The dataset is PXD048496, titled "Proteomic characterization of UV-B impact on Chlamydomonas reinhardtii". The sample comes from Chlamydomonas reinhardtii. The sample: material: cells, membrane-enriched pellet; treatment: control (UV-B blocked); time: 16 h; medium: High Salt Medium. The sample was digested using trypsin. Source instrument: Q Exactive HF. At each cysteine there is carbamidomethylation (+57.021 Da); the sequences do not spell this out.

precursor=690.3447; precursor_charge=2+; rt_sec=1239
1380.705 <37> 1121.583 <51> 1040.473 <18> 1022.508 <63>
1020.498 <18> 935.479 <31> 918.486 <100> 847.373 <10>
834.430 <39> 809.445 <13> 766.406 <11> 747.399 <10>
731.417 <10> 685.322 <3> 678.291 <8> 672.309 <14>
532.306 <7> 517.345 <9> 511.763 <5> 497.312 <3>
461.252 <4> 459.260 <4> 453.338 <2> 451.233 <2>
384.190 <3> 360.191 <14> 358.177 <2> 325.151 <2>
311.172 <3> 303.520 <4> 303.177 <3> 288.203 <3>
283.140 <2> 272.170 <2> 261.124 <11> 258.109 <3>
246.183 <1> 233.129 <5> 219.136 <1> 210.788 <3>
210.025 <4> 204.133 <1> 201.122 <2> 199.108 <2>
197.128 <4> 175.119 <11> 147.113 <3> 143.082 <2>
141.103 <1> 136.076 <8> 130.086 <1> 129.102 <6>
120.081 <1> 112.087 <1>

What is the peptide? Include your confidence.
(pyro)-QFVSTSDDKTIR
Posterior probability: 99%
Could also be: nothing close

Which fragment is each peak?
112.087 is immonium R-NH3; 120.081 is immonium F; 175.119 is y1; 288.203 is y2; 358.177 is b3; 511.763 is y9++; 517.345 is y4; 747.399 is y6; 834.430 is y7; 935.479 is y8; 1022.508 is y9; 1121.583 is y10

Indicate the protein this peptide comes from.
Pre-mRNA-processing factor 17 (CHLRE_04g226450v5, A0A2K3DUN6), residues 427 to 438.

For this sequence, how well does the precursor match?
Calculation gives m/z 690.3437, hence an error of +1.4 ppm.

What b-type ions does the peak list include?
b3.

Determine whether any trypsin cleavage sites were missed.
1 missed: after K9.